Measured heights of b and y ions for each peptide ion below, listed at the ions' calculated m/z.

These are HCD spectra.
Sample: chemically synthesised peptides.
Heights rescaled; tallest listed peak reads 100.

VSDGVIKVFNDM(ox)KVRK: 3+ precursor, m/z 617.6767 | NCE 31
147.113 11 y1
187.108 31 b2
302.135 5 b3
303.214 4 y2
339.210 18 y5²⁺
359.156 22 b4
396.723 3 y6²⁺
402.282 4 y3
453.745 3 y7²⁺
458.225 8 b5
527.279 6 y8²⁺
530.377 6 y4
571.309 3 b6
576.813 7 y9²⁺
640.861 30 y10²⁺
677.413 5 y5
697.403 53 y11²⁺
699.404 6 b7
746.937 10 y12²⁺
775.448 37 y13²⁺
792.440 6 y6
798.472 3 b8
832.961 77 y14²⁺
852.959 2 b15²⁺
876.477 100 y15²⁺
906.483 4 y7
1053.551 8 y8
1152.619 9 y9
1174.610 4 b11
1280.714 3 y10

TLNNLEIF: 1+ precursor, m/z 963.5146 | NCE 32
166.086 9 y1
215.139 49 b2
279.170 9 y2
329.182 39 b3
443.225 76 b4
556.309 100 b5
685.352 38 b6
798.436 6 b7

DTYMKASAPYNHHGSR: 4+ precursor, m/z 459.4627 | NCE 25
175.119 7 y1
217.082 18 b2
228.619 4 y4²⁺
297.149 4 y5²⁺
319.172 7 y3
323.155 47 y8³⁺
346.834 2 y9³⁺
354.170 4 y6²⁺
435.702 11 y7²⁺
442.222 18 y12³⁺
456.231 9 y4
484.228 84 y8²⁺
485.902 24 y13³⁺
519.747 7 y9²⁺
540.256 100 y14³⁺
563.263 13 y10²⁺
573.939 4 y15³⁺
593.290 7 y5
598.781 18 y11²⁺
662.829 11 y12²⁺
707.333 2 y6
797.350 4 b7

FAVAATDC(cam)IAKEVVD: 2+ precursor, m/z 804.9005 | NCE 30
219.113 100 b2
233.113 35 y2
318.181 53 b3
389.218 19 b4
574.792 12 b11²⁺
589.319 11 y5
639.313 32 b12²⁺
660.356 8 y6
933.471 10 y8
949.445 11 b9
1020.482 23 b10
1048.498 9 y9
1148.577 7 b11
1149.546 19 y10
1220.583 12 y11
1277.620 51 b12
1291.620 15 y12
1376.688 25 b13

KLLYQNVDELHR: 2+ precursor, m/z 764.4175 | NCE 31
175.119 64 y1
242.186 19 b2
312.178 13 y2
355.270 24 b3
425.262 24 y3
505.754 9 y8²⁺
518.334 16 b4
554.305 47 y4
587.286 14 y9²⁺
643.828 25 y10²⁺
669.331 33 y5
768.400 16 y6
882.443 78 y7
974.531 8 b8
1010.501 77 y8
1173.565 100 y9
1286.649 64 y10
1399.733 29 y11

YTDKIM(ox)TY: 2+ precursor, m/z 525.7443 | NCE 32
182.081 84 y1
265.118 56 b2
283.129 51 y2
380.145 4 b3
384.683 8 b6²⁺
430.164 23 y3
435.207 3 b7²⁺
444.213 4 y7²⁺
508.240 12 b4
543.248 9 y4
621.324 21 b5
671.343 18 y5
768.360 52 b6
786.370 100 y6
869.407 45 b7
887.418 90 y7

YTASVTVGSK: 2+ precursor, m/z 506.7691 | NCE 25
265.118 39 b2
291.166 5 y3
336.155 1 b3
374.714 1 y8²⁺
390.235 3 y4
423.187 2 b4
425.237 2 y9²⁺
491.282 11 y5
590.351 9 y6
677.383 28 y7
748.420 100 y8
849.468 25 y9

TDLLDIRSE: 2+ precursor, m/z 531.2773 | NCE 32
148.060 7 y1
217.082 58 b2
235.092 5 y2
330.166 30 b3
391.194 12 y3
504.278 93 y4
558.277 3 b5
619.305 100 y5
732.389 77 y6
827.462 3 b7
845.473 51 y7
960.500 13 y8

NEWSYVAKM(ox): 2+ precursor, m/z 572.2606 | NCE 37
166.053 88 y1
244.093 94 b2
294.148 88 y2
365.185 100 y3
430.172 32 b3
464.254 36 y4
517.204 8 b4
627.317 30 y5
714.349 45 y6
900.428 20 y7

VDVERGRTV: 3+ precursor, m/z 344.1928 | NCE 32
118.086 6 y1
215.103 14 b2
219.134 7 y2
294.682 14 y5²⁺
359.204 58 y6²⁺
408.738 63 y7²⁺
432.257 16 y4
457.246 8 b8²⁺
466.251 100 y8²⁺
656.336 2 b6

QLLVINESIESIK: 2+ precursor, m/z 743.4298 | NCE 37
147.113 45 y1
242.150 100 b2
260.197 16 y2
347.229 44 y3
355.234 99 b3
454.302 7 b4
476.271 47 y4
589.356 24 y5
676.388 37 y6
805.430 25 y7
919.473 56 y8
1032.557 55 y9
1131.626 27 y10
1244.710 24 y11

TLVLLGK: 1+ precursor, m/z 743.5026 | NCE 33
147.113 8 y1
204.134 20 y2
215.139 43 b2
314.207 100 b3
317.218 46 y3
427.292 57 b4
430.302 41 y4
529.371 16 y5
540.376 10 b5

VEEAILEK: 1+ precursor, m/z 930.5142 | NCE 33
147.113 14 y1
229.118 38 b2
276.155 17 y2
358.161 42 b3
389.239 55 y3
429.198 100 b4
502.324 21 y4
542.282 44 b5
573.361 15 y5
655.366 10 b6
702.403 12 y6
784.409 3 b7
831.446 4 y7

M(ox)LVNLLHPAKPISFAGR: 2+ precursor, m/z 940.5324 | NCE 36
175.119 5 y1
261.127 13 b2
360.195 10 b3
474.238 8 b4
587.322 12 b5
590.833 5 y11²⁺
747.415 22 y7
875.510 7 y8
946.547 5 y9
1043.600 100 y10
1180.659 33 y11
1293.743 13 y12
1406.827 5 y13